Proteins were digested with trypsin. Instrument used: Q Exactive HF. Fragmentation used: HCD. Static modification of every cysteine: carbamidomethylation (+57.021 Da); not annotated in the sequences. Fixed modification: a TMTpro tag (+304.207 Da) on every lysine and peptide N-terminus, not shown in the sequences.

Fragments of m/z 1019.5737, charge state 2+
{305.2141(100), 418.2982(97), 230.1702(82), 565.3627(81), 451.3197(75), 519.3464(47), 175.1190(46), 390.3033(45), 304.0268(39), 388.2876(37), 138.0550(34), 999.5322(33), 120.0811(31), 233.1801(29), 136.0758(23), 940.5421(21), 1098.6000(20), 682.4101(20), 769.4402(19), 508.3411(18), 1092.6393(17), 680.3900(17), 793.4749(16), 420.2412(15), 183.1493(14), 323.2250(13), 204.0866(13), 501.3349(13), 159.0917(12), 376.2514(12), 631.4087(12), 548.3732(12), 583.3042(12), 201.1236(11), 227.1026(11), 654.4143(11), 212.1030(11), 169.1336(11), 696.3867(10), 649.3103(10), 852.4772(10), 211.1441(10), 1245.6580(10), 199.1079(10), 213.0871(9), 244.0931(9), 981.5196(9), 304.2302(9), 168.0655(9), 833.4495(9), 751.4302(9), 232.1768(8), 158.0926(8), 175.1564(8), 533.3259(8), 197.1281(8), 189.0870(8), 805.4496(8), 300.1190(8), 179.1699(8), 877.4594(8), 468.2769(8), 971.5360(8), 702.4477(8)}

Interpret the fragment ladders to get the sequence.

Precursor m/z = 1019.5737, charge = 2+, neutral mass = 2037.133 Da.

Series: y; read from: C-terminus; start: water plus a proton (19.018):
y1 451.3197: +432.3019 = K(+304.21)
y2 508.3411: +57.0214 = G
y3 565.3627: +57.0216 = G
y4 680.3900: +115.0273 = D
y5 793.4749: +113.0849 = L/I
y6 940.5421: +147.0672 = F
Subtract the last y ion from the whole peptide (MH+): 1097.60 = a gap (residues unknown)

Here is the b series, read from the N-terminus and starting from a proton (1.007):
b1 418.2982: +417.2909 = L/I with the terminal +304.21
b2 519.3464: +101.0482 = T
b3 682.4101: +163.0637 = Y
b4 769.4402: +87.0301 = S
b6 999.5322: +230.0920 = possibly E + T, or M + V (order not shown)
b7 1098.6000: +99.0678 = V
b8 1245.6580: +147.0580 = F

Result: LTYS[230.0920]VFLDGGK, incomplete where a mass is shown. L is written for L/I.

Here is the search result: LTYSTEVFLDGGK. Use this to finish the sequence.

TE weighs 230.090, for the gap of 230.0920.
Total: 2037.128 Da calculated, 2037.133 Da from the precursor.

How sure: 99%
Labelled peaks: 451.3197 is y1 +K; 508.3411 is y2 +G; 565.3627 is y3 +G; 680.3900 is y4 +D; 793.4749 is y5 +L; 940.5421 is y6 +F; 418.2982 is b1 +L; 519.3464 is b2 +T; 682.4101 is b3 +Y; 769.4402 is b4 +S; 999.5322 is b6 +TE; 1098.6000 is b7 +V; 1245.6580 is b8 +F; 501.3349 is b2-H2O; 751.4302 is b4-H2O; 852.4772 is b5-H2O; 981.5196 is b6-H2O; 390.3033 is a1; 654.4143 is a3; 971.5360 is a6; 189.0870 is internal ST; 120.0811 is F immonium; 136.0758 is Y immonium; 305.2141 is whole tag